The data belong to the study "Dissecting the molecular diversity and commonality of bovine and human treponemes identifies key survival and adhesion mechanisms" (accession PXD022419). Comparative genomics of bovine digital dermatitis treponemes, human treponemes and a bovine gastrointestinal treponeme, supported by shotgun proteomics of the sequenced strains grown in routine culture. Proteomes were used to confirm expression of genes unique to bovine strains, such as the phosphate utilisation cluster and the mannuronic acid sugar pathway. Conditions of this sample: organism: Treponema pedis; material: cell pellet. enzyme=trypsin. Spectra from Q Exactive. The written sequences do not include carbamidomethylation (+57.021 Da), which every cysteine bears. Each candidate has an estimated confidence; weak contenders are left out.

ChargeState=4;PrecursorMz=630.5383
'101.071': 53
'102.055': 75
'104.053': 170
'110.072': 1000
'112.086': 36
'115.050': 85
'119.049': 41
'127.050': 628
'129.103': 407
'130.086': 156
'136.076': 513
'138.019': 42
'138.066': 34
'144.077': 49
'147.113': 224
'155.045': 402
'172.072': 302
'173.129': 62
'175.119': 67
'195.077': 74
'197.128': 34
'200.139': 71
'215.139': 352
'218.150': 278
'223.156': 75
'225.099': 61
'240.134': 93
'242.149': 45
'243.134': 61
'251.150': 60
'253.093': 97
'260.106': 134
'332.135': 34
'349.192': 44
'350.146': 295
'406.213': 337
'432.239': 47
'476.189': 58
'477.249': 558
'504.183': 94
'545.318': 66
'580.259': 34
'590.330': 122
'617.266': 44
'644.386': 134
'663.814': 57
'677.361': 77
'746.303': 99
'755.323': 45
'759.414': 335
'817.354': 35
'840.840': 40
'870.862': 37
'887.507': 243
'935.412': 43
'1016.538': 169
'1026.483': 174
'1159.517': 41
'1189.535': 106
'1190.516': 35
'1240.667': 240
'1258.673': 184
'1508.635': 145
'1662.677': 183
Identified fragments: 147.113 [y1+]; 218.150 [y2+]; 349.192 [y3+]; 406.213 [y4+]; 477.249 [y5+]; 590.330 [y6+]; 677.361 [y7+]; 1026.483 [y10+]; 1189.535 [y11+]; 663.814 [y12++]; 172.072 [b2+]; 129.103 [y1-H2O+]; 130.086 [y1-NH3+]; 200.139 [y2-H2O+]; 155.045 [b2-NH3+]; 504.183 [b5-NH3+]; 617.266 [b6-NH3+]; 746.303 [b7-NH3+]; 817.354 [b8-NH3+]; 1662.677 [b16-NH3+]; 144.077 [a2+]; 223.156 [HI-CO internal]; 225.099 [SH internal]; 242.149 [IAG internal]; 251.150 [HI internal]; 253.093 [DH internal]; 260.106 [AGM internal]; 350.146 [PDH internal]; 102.055 [immonium E]; 104.053 [immonium M]; 110.072 [immonium H]; 136.076 [immonium Y]
Assignment: GNPDHIEASNASHYGEYSIAGMAK 0.90
Mods: none
Theoretical neutral mass: 2518.1183 Da
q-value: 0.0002
Protein match: Glycine reductase complex selenoprotein GrdB2 (TPE_2133, S5ZPS2)
Residues: 240-263
Neutral mass: 2518.124 Da
Likely interfering peptide: EIEKDVIAWR, charge 2, m/z 629.84; its peaks: 175.119 [y1+]; 243.134 [b2+]; 432.239 [y3+]; 545.318 [y4+]; 644.386 [y5+]; 759.414 [y6+]; 887.507 [y7+]